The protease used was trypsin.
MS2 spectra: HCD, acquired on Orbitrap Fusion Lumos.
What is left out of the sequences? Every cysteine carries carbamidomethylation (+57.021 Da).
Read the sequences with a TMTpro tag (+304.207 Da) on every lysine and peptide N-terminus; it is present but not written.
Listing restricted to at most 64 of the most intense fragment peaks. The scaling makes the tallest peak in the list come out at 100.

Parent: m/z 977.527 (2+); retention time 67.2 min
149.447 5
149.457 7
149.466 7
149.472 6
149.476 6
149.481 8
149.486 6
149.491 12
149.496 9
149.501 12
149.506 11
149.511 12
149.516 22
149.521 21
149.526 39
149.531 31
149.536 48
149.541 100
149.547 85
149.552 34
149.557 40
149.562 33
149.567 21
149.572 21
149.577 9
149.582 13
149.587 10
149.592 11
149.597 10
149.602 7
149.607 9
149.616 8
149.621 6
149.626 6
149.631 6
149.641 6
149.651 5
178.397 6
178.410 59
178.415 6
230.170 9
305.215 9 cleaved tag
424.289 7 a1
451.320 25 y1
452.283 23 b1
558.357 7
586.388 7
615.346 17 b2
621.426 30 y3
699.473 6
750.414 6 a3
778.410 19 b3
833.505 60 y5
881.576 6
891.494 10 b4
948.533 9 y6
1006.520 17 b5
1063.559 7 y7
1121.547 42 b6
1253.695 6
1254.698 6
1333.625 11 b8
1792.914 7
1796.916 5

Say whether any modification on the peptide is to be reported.
No.

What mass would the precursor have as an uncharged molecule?
1953.039 Da, i.e. (m/z − 1.00728) × 2.

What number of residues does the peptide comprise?
The peptide is 11 residues long.

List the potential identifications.
FYYIDDPDGLK (99%)

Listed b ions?
b1, b2, b3, b4, b5, b6 and b8.

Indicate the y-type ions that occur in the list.
y1, y3, y5, y6 and y7.

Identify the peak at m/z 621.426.
The ion y3 gives the peak at m/z 621.426; it corresponds to the last 3 residues (GLK), charge 1+.

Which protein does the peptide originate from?
Complement C3 (C3, Q2UVX4, Bos taurus), residues 241 to 251.